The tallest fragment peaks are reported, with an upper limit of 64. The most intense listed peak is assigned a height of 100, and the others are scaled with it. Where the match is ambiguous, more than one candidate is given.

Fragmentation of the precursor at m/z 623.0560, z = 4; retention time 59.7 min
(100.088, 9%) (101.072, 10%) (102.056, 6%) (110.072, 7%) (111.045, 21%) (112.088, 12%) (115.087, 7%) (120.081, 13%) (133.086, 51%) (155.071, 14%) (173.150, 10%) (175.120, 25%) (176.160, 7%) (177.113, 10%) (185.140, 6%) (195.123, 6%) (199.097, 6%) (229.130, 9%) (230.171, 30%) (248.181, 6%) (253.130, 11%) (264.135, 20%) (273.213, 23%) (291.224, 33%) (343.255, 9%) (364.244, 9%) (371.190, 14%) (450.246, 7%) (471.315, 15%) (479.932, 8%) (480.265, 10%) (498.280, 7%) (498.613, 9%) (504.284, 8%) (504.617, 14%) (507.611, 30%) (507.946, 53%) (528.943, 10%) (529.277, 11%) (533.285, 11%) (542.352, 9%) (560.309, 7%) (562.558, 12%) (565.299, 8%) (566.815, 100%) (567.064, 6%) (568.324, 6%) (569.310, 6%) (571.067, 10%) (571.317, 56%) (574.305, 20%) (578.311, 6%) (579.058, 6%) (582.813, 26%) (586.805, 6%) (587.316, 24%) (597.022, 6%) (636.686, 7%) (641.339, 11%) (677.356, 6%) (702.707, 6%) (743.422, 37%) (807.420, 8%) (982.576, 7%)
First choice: [TMT6plex]-LQAM[Oxidation]REEQNRT[Phospho]PLM[Oxidation]FQR (highly likely)
PTMs: a TMT 6/10/11-plex tag on the N-terminus, oxidation on M4, phosphorylation on T11 and oxidation on M14
Chemical formula: C98[13C]4H171N31[15N]O34PS2
Precursor error: +1.2 ppm
Share of listed intensity explained: 20%
Backbone bonds with an ion: 6 of 16
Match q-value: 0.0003
Protein: Voltage-dependent P/Q-type calcium channel subunit alpha-1A (Cacna1a, P97445)
Position in protein: 1925-1941
Precursor neutral mass: 2488.195 Da
Fragment matches:
ion	m/z
imm. Q	101.07
imm. E	102.06
imm. R-NH3	112.09
imm. F	120.08
y1	175.12
tag ion	230.17
b1	343.26
y3	450.25
b2	471.32
y4-CH4SO	533.29
b3	542.35
y6-CH4SO	743.42
y6	807.42

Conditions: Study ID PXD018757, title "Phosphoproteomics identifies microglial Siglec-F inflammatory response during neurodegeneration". Species sampled: Mus musculus. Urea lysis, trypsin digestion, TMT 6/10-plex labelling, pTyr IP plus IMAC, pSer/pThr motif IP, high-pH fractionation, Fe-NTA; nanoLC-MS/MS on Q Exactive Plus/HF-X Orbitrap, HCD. Recorded for this sample: method: TMT labelled, phosphopeptide enrichment, LC-MS/MS. The proteins had been digested by trypsin. Tandem mass spectra were obtained by HCD.